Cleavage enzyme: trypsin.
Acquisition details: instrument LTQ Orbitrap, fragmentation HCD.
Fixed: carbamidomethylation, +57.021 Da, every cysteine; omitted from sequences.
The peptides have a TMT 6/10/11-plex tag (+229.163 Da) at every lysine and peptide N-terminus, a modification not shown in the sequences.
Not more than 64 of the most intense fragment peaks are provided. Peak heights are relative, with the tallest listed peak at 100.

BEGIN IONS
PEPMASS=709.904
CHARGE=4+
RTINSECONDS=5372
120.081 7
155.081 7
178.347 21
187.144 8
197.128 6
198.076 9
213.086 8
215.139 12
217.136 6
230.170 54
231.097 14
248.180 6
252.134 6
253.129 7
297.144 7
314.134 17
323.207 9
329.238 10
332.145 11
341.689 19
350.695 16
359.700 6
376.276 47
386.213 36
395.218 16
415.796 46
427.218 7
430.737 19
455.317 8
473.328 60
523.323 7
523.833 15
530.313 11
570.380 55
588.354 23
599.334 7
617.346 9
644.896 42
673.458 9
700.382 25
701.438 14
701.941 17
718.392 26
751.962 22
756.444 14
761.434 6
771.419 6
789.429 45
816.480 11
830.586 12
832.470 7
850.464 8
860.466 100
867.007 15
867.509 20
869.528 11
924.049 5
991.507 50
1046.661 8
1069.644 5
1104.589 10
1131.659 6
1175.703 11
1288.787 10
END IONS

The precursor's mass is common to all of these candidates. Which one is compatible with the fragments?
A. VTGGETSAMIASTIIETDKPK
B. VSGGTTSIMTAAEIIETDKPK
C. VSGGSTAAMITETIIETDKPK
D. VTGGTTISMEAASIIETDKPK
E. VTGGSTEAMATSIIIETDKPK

Option C.

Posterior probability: 0.99
Explained peaks: 376.276 [y1 +K] | 473.328 [y2 +P] | 830.586 [y3 +K] | 415.796 [y3^2] | 1046.661 [y5 +TD] | 523.833 [y5^2] | 1175.703 [y6 +E] | 588.354 [y6^2] | 1288.787 [y7 +I] | 644.896 [y7^2] | 701.438 [y8^2 +I] | 751.962 [y9^2 +T] | 816.480 [y10^2 +E] | 867.007 [y11^2 +T] | 329.238 [b1 +V] | 530.313 [b4 +SGG] | 617.346 [b5 +S] | 718.392 [b6 +T] | 789.429 [b7 +A] | 860.466 [b8 +A] | 991.507 [b9 +M] | 1104.589 [b10 +I] | 455.317 [y2-18] | 599.334 [b5-18] | 700.382 [b6-18] | 771.419 [b7-18] | 761.434 [a7] | 832.470 [a8] | 187.144 [internal IT-28] | 197.128 [internal IT-18] | 213.086 [internal TE-18] | 215.139 [internal IT] | 231.097 [internal TE] | 314.134 [internal TET-18] | 332.145 [internal TET] | 230.170 [whole tag] | 701.941 [y8^2 M+1] | 867.509 [y11^2 M+1]